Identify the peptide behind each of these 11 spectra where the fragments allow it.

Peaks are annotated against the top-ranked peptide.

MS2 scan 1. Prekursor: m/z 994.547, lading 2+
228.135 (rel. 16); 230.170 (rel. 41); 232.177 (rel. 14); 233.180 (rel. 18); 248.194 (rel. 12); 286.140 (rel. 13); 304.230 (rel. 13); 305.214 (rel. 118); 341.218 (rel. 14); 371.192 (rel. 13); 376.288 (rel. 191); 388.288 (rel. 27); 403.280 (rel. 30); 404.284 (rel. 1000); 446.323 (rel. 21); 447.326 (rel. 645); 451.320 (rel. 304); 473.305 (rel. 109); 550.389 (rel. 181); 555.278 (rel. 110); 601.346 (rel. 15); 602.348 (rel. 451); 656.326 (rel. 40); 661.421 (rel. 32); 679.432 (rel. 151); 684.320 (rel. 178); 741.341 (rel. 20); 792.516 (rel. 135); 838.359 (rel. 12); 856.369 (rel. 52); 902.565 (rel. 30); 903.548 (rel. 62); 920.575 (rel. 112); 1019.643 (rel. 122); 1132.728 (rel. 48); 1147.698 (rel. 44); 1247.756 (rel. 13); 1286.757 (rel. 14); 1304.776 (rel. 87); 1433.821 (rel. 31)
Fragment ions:
| m/z | ion |
|---|---|
| 451.320 | y1+ |
| 550.389 | y2+ |
| 679.432 | y3+ |
| 792.516 | y4+ |
| 920.575 | y5+ |
| 1019.643 | y6+ |
| 1132.728 | y7+ |
| 1247.756 | y8+ |
| 1304.776 | y9+ |
| 1433.821 | y10+ |
| 404.284 | b1+ |
| 555.278 | b2+ |
| 684.320 | b3+ |
| 741.341 | b4+ |
| 856.369 | b5+ |
| 661.421 | y3-H2O+ |
| 902.565 | y5-H2O+ |
| 903.548 | y5-NH3+ |
| 1286.757 | y9-H2O+ |
| 838.359 | b5-H2O+ |
| 376.288 | a1+ |
| 656.326 | a3+ |
| 228.135 | int VQ |
| 286.140 | int GDI |
| 341.218 | int IVQ |
| 371.192 | int QLE |
| 305.214 | tag ion |
Possible identities:
1. [+304.2071]-VC[+47.9847]EGDIVQLEVK[+304.2071]	0.40

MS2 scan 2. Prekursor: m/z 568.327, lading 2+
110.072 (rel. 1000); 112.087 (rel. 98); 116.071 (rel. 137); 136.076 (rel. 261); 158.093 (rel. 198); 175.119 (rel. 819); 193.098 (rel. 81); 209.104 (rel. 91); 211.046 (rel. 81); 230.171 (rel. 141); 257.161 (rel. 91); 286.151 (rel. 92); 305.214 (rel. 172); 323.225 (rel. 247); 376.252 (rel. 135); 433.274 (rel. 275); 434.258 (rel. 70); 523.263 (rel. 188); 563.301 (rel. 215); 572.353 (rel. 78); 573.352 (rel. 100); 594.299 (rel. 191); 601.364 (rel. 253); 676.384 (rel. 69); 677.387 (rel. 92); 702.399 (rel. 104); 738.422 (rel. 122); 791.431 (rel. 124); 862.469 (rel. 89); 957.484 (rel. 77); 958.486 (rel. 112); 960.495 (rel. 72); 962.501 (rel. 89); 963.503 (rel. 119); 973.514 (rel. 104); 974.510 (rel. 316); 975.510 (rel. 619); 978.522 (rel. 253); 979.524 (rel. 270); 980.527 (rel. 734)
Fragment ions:
| m/z | ion |
|---|---|
| 175.119 | y1+ |
| 572.353 | y5+ |
| 434.258 | b1+ |
| 563.301 | b2+ |
| 676.384 | b3+ |
| 158.093 | y1-NH3+ |
| 257.161 | y2-NH3+ |
| 112.087 | imm. R-NH3 |
| 305.214 | tag ion |
| 573.352 | y5+ isotope |
| 677.387 | b3+ isotope |
Possible identities:
1. [TMTpro]-EELNAVR picked at isotope +1	0.90
From protein: Dystrophin (DMD, P11532)

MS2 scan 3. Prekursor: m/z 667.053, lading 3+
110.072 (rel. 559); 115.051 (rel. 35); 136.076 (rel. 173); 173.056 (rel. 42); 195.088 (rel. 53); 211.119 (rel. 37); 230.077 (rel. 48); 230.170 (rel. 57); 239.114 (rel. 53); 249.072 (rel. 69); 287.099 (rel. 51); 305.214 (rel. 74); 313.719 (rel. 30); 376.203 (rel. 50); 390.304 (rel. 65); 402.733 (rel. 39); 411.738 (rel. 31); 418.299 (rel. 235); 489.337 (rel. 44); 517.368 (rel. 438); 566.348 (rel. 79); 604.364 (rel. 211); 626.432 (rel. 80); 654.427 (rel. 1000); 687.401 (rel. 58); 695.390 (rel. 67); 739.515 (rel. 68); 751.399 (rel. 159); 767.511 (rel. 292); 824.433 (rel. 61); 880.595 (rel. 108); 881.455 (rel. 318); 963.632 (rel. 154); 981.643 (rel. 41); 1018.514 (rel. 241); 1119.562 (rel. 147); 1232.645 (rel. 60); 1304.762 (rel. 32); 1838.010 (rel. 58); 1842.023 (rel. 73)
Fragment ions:
| m/z | ion |
|---|---|
| 566.348 | y2+ |
| 695.390 | y3+ |
| 824.433 | y4+ |
| 881.455 | y5+ |
| 1018.514 | y6+ |
| 1119.562 | y7+ |
| 1232.645 | y8+ |
| 418.299 | b1+ |
| 517.368 | b2+ |
| 654.427 | b3+ |
| 767.511 | b4+ |
| 880.595 | b5+ |
| 981.643 | b6+ |
| 1304.762 | b9+ |
| 963.632 | b6-H2O+ |
| 390.304 | a1+ |
| 626.432 | a3+ |
| 739.515 | a4+ |
| 195.088 | int HG |
| 211.119 | int TH-CO |
| 239.114 | int TH |
| 110.072 | imm. H |
| 305.214 | tag ion |
Possible identities:
1. [TMTpro]-LVHIITHGEEK[TMTpro]D	0.99
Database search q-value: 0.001
From protein: Myosin regulatory light chain 2, ventricular/cardiac muscle isoform (MYL2, P10916)

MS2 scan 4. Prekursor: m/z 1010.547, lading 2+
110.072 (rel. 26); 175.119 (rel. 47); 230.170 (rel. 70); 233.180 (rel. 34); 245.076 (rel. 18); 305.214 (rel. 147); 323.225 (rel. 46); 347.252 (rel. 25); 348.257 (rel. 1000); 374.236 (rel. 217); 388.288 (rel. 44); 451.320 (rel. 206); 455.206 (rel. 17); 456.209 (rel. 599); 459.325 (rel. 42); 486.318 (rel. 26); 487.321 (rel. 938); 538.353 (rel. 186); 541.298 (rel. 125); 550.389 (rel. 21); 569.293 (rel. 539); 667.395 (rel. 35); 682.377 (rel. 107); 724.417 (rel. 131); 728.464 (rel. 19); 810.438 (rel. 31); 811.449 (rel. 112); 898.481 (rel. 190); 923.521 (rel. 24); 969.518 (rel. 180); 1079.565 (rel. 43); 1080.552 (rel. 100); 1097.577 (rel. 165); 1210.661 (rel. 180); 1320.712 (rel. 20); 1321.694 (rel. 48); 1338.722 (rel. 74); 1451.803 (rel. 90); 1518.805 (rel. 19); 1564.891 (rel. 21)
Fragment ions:
| m/z | ion |
|---|---|
| 451.320 | y1+ |
| 538.353 | y2+ |
| 667.395 | y3+ |
| 724.417 | y4+ |
| 811.449 | y5+ |
| 898.481 | y6+ |
| 969.518 | y7+ |
| 1097.577 | y8+ |
| 1210.661 | y9+ |
| 1338.722 | y10+ |
| 1451.803 | y11+ |
| 1564.891 | y12+ |
| 456.209 | b1+ |
| 569.293 | b2+ |
| 682.377 | b3+ |
| 810.438 | b4+ |
| 923.521 | b5+ |
| 1079.565 | y8-H2O+ |
| 1080.552 | y8-NH3+ |
| 1320.712 | y10-H2O+ |
| 1321.694 | y10-NH3+ |
| 541.298 | a2+ |
| 305.214 | tag ion |
Possible identities:
1. [+304.2071]-C[+47.9847]LLQIQASSGESK[+304.2071]	0.40

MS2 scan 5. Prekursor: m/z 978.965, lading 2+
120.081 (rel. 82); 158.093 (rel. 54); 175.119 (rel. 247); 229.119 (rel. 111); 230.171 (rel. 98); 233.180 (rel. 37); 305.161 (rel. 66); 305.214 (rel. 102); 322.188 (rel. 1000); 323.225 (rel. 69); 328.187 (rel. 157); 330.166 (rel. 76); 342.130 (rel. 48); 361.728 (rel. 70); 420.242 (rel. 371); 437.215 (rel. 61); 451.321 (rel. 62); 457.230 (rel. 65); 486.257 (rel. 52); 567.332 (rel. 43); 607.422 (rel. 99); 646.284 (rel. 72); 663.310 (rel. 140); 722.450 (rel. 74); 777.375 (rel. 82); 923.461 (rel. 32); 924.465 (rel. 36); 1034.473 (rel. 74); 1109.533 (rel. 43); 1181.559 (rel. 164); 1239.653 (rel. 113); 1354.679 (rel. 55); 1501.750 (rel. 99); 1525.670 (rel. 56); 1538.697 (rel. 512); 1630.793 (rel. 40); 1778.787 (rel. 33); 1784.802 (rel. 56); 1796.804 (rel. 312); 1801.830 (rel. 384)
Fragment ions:
| m/z | ion |
|---|---|
| 175.119 | y1+ |
| 322.188 | y2+ |
| 437.215 | y3+ |
| 663.310 | y5+ |
| 923.461 | y7+ |
| 1109.533 | y9+ |
| 420.242 | b1+ |
| 777.375 | b5+ |
| 1034.473 | b8+ |
| 158.093 | y1-NH3+ |
| 305.161 | y2-NH3+ |
| 646.284 | y5-NH3+ |
| 342.130 | int PED |
| 120.081 | imm. F |
| 305.214 | tag ion |
| 924.465 | y7+ isotope |
Possible identities:
1. [TMTpro]-N[Deamidated]GNGEAGEFLPEDFR	0.98
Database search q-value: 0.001
From protein: Ankyrin repeat domain-containing protein 1 (ANKRD1, Q15327)

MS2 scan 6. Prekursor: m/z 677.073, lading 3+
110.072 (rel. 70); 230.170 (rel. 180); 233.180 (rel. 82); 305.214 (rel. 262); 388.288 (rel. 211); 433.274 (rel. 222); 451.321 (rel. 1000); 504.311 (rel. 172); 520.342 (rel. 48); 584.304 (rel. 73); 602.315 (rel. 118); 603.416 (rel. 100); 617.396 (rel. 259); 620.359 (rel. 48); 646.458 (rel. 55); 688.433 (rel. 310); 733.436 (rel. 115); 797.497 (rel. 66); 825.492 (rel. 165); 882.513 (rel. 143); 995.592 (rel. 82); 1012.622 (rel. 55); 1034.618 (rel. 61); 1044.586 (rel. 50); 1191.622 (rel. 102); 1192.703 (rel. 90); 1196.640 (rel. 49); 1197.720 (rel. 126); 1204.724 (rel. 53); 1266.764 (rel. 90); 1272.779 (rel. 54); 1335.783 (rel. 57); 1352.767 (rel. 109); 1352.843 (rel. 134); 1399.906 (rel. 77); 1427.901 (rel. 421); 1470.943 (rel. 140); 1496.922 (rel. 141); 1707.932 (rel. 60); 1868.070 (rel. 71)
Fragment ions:
| m/z | ion |
|---|---|
| 451.321 | y1+ |
| 602.315 | y2+ |
| 1034.618 | y3+ |
| 1204.724 | y5+ |
| 433.274 | b1+ |
| 504.311 | b2+ |
| 617.396 | b3+ |
| 688.433 | b4+ |
| 825.492 | b5+ |
| 882.513 | b6+ |
| 995.592 | b7+ |
| 1427.901 | b8+ |
| 584.304 | y2-H2O+ |
| 797.497 | a5+ |
| 1399.906 | a8+ |
| 603.416 | int GLK[+304.2071] |
| 110.072 | imm. H |
| 305.214 | tag ion |
Possible identities:
1. [+304.2071]-QALAHGLK[+304.2071]C[+47.9847]K[+304.2071]	0.40

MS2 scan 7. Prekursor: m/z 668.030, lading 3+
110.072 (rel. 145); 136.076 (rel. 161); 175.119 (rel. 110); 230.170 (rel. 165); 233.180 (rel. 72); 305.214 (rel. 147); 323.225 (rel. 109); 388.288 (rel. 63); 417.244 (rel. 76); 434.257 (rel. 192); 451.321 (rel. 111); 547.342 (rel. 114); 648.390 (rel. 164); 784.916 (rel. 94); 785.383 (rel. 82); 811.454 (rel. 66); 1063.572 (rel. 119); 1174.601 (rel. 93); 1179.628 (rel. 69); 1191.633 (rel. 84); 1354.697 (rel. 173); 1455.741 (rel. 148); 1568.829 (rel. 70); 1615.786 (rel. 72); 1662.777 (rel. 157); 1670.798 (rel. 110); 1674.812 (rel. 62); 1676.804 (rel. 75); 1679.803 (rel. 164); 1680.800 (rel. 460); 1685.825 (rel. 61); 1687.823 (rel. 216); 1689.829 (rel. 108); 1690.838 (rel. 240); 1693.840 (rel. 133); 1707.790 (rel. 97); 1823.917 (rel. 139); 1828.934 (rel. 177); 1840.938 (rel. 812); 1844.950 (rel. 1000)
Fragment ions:
| m/z | ion |
|---|---|
| 451.321 | y1+ |
| 417.244 | y4++ |
| 1063.572 | y6+ |
| 1191.633 | y7+ |
| 1354.697 | y8+ |
| 1455.741 | y9+ |
| 1568.829 | y10+ |
| 784.916 | y10++ |
| 434.257 | b1+ |
| 547.342 | b2+ |
| 648.390 | b3+ |
| 811.454 | b4+ |
| 1174.601 | y7-NH3+ |
| 136.076 | imm. Y |
| 305.214 | tag ion |
Possible identities:
1. [TMTpro]-ELTYQTEED[Dehydrated]RK[TMTpro]	0.55
2. [TMTpro]-ELTYQTEE[Dehydrated]DRK[TMTpro]	0.30
The doubt is over which residue is modified.

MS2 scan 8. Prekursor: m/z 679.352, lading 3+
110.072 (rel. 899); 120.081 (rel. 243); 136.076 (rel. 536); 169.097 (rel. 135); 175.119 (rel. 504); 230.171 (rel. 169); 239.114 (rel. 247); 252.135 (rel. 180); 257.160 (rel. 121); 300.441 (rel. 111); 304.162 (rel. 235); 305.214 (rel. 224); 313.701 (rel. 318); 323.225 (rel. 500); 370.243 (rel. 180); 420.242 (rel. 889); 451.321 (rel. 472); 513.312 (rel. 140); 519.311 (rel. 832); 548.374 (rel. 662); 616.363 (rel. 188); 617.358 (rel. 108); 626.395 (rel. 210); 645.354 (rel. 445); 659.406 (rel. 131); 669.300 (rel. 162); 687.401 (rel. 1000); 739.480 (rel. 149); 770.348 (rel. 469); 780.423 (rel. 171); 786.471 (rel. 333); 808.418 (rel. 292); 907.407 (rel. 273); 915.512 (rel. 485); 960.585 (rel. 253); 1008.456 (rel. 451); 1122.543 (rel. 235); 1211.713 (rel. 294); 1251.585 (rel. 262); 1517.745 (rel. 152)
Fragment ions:
| m/z | ion |
|---|---|
| 175.119 | y1+ |
| 304.162 | y2+ |
| 669.300 | y4+ |
| 770.348 | y5+ |
| 907.407 | y6+ |
| 1008.456 | y7+ |
| 1517.745 | y12+ |
| 420.242 | b1+ |
| 519.311 | b2+ |
| 616.363 | b3+ |
| 687.401 | b4+ |
| 786.471 | b5+ |
| 915.512 | b6+ |
| 659.406 | a4+ |
| 169.097 | int PA |
| 239.114 | int TH |
| 110.072 | imm. H |
| 120.081 | imm. F |
| 305.214 | tag ion |
Possible identities:
1. [TMTpro]-DVPAVEITHTFW[Dioxidation]ER	0.85
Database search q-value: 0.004
From protein: Amine oxidase [flavin-containing] A (MAOA, P21397)

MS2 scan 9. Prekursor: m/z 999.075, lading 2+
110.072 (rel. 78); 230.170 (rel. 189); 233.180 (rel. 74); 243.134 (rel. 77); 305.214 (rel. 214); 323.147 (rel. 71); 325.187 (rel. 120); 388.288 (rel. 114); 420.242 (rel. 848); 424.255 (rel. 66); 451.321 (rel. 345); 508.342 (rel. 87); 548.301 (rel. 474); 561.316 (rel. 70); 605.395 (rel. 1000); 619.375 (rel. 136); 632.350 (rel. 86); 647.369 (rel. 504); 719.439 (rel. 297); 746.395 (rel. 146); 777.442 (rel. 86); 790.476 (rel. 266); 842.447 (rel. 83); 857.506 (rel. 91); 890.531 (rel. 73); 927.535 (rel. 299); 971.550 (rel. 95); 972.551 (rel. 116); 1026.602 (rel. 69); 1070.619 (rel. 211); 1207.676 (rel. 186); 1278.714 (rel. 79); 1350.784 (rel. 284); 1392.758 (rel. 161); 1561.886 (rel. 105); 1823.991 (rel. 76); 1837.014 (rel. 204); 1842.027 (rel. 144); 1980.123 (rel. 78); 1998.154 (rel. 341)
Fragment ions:
| m/z | ion |
|---|---|
| 451.321 | y1+ |
| 508.342 | y2+ |
| 605.395 | y3+ |
| 719.439 | y4+ |
| 790.476 | y5+ |
| 927.535 | y6+ |
| 1026.602 | y7+ |
| 1350.784 | y10+ |
| 420.242 | b1+ |
| 548.301 | b2+ |
| 647.369 | b3+ |
| 857.506 | b5+ |
| 971.550 | b6+ |
| 1070.619 | b7+ |
| 1207.676 | b8+ |
| 1278.714 | b9+ |
| 1392.758 | b10+ |
| 619.375 | a3+ |
| 323.147 | int HAN |
| 325.187 | int QVP |
| 424.255 | int VPIN |
| 561.316 | int PINVH |
| 632.350 | int PINVHA |
| 110.072 | imm. H |
| 305.214 | tag ion |
| 972.551 | b6+ isotope |
Possible identities:
1. [TMTpro]-N[Deamidated]QVPINVHANPGK[TMTpro]	0.98
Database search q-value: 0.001
From protein: Myomesin-1 (MYOM1, P52179)

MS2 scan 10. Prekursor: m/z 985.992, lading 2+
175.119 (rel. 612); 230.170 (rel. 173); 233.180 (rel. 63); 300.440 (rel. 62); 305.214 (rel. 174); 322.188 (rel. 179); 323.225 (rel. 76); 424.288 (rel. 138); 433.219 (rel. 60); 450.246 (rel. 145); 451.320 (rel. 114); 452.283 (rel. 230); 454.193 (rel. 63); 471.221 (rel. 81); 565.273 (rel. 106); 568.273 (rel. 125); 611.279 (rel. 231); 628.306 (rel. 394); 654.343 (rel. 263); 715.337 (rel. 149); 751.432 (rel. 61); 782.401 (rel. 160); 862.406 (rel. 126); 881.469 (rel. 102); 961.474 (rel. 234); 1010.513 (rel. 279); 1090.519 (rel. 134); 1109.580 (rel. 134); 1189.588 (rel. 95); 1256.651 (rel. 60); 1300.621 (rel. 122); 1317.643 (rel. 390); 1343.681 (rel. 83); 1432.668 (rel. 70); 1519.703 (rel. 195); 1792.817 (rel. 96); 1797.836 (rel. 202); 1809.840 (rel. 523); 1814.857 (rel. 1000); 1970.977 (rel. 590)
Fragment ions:
| m/z | ion |
|---|---|
| 175.119 | y1+ |
| 628.306 | y6+ |
| 715.337 | y7+ |
| 862.406 | y8+ |
| 961.474 | y9+ |
| 1090.519 | y10+ |
| 1189.588 | y11+ |
| 1317.643 | y12+ |
| 1432.668 | y13+ |
| 1519.703 | y14+ |
| 452.283 | b1+ |
| 654.343 | b3+ |
| 782.401 | b4+ |
| 881.469 | b5+ |
| 1010.513 | b6+ |
| 1109.580 | b7+ |
| 1256.651 | b8+ |
| 1343.681 | b9+ |
| 611.279 | y6-NH3+ |
| 1300.621 | y12-NH3+ |
| 424.288 | a1+ |
| 1970.977 | prec+ |
| 454.193 | int PPGSD |
| 305.214 | tag ion |
Possible identities:
1. [TMTpro]-FSDQVEVFSPPGSDR	0.99
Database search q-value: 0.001
From protein: Collagen alpha-2(VI) chain (COL6A2, P12110)

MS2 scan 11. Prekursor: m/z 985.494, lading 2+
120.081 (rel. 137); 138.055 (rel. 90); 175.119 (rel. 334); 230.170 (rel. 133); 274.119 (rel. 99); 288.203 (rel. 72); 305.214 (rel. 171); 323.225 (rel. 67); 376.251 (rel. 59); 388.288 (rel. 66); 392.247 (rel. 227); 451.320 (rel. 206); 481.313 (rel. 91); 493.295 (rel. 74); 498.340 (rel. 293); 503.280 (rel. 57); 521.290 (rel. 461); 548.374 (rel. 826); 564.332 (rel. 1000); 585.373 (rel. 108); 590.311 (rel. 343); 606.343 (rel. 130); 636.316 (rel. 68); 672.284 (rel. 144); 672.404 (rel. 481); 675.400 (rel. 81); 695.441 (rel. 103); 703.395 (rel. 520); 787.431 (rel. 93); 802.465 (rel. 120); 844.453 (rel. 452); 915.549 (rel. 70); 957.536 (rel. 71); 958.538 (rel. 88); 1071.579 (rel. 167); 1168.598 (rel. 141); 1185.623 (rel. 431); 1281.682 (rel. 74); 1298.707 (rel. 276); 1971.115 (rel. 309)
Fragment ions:
| m/z | ion |
|---|---|
| 175.119 | y1+ |
| 288.203 | y2+ |
| 498.340 | y4+ |
| 585.373 | y5+ |
| 672.404 | y6+ |
| 787.431 | y7+ |
| 844.453 | y8+ |
| 957.536 | y9+ |
| 1071.579 | y10+ |
| 1185.623 | y11+ |
| 1298.707 | y12+ |
| 392.247 | b1+ |
| 521.290 | b2+ |
| 672.284 | b3+ |
| 481.313 | y4-NH3+ |
| 1168.598 | y11-NH3+ |
| 1281.682 | y12-NH3+ |
| 503.280 | b2-H2O+ |
| 493.295 | a2+ |
| 305.214 | tag ion |
Possible identities:
1. [+304.2071]-SEC[+47.9847]LNNIGDSSPLIR	0.40

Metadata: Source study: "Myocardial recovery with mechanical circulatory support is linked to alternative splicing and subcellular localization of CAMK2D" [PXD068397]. Sampled organism(s): Homo sapiens. The proteins had been digested by trypsin. The mass spectrometer used for acquisition was Q Exactive HF-X. The peak lists were processed by MaxQuant, which moves fragments of known charge to their 1+ m/z.